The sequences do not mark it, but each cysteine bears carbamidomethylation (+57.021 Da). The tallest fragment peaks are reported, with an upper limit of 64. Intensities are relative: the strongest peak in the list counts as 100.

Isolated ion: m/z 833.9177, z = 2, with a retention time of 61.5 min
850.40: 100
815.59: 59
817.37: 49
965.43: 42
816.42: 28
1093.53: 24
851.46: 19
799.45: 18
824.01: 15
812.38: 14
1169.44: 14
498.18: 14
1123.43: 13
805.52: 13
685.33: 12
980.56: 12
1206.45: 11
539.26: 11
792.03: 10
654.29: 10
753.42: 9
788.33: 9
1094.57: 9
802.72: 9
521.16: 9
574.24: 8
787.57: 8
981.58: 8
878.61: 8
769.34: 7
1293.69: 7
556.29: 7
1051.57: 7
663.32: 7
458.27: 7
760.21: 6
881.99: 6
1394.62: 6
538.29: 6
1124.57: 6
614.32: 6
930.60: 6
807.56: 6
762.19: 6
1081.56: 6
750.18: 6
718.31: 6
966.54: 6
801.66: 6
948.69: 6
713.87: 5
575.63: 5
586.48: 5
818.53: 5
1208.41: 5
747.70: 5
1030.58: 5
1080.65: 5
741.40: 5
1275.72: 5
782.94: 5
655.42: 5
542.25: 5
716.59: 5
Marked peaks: 498.18 -> y3, 556.29 -> b6-H2O, 574.24 -> b6, 654.29 -> y5, 655.42 -> y5 isotope, 685.33 -> b7-NH3, 753.42 -> y6, 799.45 -> b8-H2O, 805.52 -> y14++, 817.37 -> b8, 818.53 -> b8 isotope, 850.40 -> y7, 851.46 -> y7 isotope, 965.43 -> y8, 966.54 -> y8 isotope, 1093.53 -> y9, 1094.57 -> y9 isotope, 1275.72 -> y11-H2O, 1293.69 -> y11, 1394.62 -> y12
Suggested sequence: GSQTSLKDPVGVYCR
Estimated probability: 99%
Precursor mass error: +3.8 ppm; Explained intensity: 48%; Bonds covered: 9 of 14; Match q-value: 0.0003; Source protein: Kinesin-like protein (KIF23, A0A8C0YX46); Residues: 17-31; Taxon: Canis lupus; Residues the ladder does not order: S2-Q3, S5-L6, G11-V12, Y13-R15

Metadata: organism=Canis lupus familiaris. Conditions of this sample: strain: MDCK; material: extracellular vesicles from conditioned medium; medium: MEM with 5% exosome-depleted FBS; extract: ultracentrifugation pellet, tryptic digest. Proteins were proteolysed with trypsin. Spectra from LTQ Orbitrap Elite. Fragments were measured at unit resolution, so match them within 0.5 m/z.